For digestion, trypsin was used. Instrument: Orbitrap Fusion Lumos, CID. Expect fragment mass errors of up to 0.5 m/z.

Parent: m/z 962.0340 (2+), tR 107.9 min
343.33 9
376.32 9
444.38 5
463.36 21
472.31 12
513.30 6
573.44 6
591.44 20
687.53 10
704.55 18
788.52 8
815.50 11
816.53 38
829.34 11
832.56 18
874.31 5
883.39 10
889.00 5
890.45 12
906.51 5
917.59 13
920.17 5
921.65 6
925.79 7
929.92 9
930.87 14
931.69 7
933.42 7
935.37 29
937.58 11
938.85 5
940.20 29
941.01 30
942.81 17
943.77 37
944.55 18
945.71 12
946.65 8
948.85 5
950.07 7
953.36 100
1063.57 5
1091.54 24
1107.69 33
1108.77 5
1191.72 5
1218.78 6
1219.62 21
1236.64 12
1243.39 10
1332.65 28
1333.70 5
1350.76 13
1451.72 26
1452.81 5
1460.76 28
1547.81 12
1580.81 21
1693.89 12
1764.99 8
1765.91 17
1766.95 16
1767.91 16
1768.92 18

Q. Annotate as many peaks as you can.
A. 376.32 [y1] | 463.36 [y2] | 591.44 [y3] | 704.55 [y4] | 832.56 [y5] | 1107.69 [y7] | 1236.64 [y8] | 1350.76 [y9] | 1451.72 [y10] | 1580.81 [y11] | 343.33 [b1] | 472.31 [b2] | 816.53 [b5] | 1091.54 [b7] | 1219.62 [b8] | 1332.65 [b9] | 1460.76 [b10] | 1547.81 [b11] | 815.50 [y5-17] | 1218.78 [y8-18] | 444.38 [a2] | 788.52 [a5] | 1063.57 [a7] | 1191.72 [a8] | 687.53 [b4 or y4-17] | 953.36 [precursor-18^2] | 1108.77 [y7 iso1] | 1452.81 [y10 iso1]

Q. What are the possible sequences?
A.
1. [TMT6plex]-LETNEFQQLQSK[TMT6plex] 99%

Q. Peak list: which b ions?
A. b1, b2, b5, b7, b8, b9, b10 and b11.

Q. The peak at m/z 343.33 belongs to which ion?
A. The ion b1 accounts for m/z 343.33: the first residue (L), charge 1+.